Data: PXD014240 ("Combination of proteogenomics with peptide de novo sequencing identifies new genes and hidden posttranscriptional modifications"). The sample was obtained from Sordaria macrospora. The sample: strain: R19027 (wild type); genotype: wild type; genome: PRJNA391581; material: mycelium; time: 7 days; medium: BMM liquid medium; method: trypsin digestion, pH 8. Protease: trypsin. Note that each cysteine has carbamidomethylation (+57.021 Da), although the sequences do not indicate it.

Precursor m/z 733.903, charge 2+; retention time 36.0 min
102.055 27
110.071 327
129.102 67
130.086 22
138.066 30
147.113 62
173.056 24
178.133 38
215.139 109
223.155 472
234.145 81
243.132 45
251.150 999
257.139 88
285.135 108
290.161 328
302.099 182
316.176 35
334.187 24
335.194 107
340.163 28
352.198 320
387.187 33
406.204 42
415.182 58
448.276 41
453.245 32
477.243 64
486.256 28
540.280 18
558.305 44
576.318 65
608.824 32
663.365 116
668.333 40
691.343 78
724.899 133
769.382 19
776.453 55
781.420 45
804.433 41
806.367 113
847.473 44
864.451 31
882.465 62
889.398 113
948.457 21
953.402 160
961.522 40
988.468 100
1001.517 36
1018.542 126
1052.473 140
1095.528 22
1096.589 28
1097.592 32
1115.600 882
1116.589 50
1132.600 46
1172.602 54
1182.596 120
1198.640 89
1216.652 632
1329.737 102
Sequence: HLTPGNALSQITSK
Reliability: 0.99
Mods: none
Elemental formula: C63H107N19O21
Cleavages seen: 11 of 13
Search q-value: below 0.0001
Observed mass: 1465.791 Da
Residues the ladder does not order: N6-A7, S9-Q10
Peaks accounted for:
102.055 27 unknown
110.071 327 Imm-H
129.102 67 y_1-H2O
130.086 22 y_1-NH3
138.066 30 unknown
147.113 62 y_1
173.056 24 unknown
178.133 38 unknown
215.139 109 internal-LT
223.155 472 a_2
234.145 81 y_2
243.132 45 unknown
251.150 999 b_2
257.139 88 unknown
285.135 108 unknown
290.161 328 unknown
302.099 182 unknown
316.176 35 unknown
334.187 24 b_3-H2O
335.194 107 y_3
340.163 28 internal-PGNA
352.198 320 b_3
387.187 33 unknown
406.204 42 unknown
415.182 58 unknown
448.276 41 y_4
453.245 32 internal-PGNAL
477.243 64 unknown
486.256 28 unknown
540.280 18 internal-PGNALS
558.305 44 y_11++
576.318 65 unknown
608.824 32 y_12++
663.365 116 y_6
668.333 40 unknown
691.343 78 b_7
724.899 133 parent-H2O++
769.382 19 unknown
776.453 55 y_7
781.420 45 unknown
804.433 41 b_8
806.367 113 unknown
847.473 44 unknown
864.451 31 unknown
882.465 62 unknown
889.398 113 unknown
948.457 21 unknown
953.402 160 unknown
961.522 40 y_9
988.468 100 unknown
1001.517 36 b_10-H2O
1018.542 126 y_10
1052.473 140 unknown
1095.528 22 unknown
1096.589 28 unknown
1097.592 32 y_11-H2O
1115.600 882 y_11
1116.589 50 unknown
1132.600 46 b_11
1172.602 54 unknown
1182.596 120 unknown
1198.640 89 y_12-H2O
1216.652 632 y_12
1329.737 102 y_13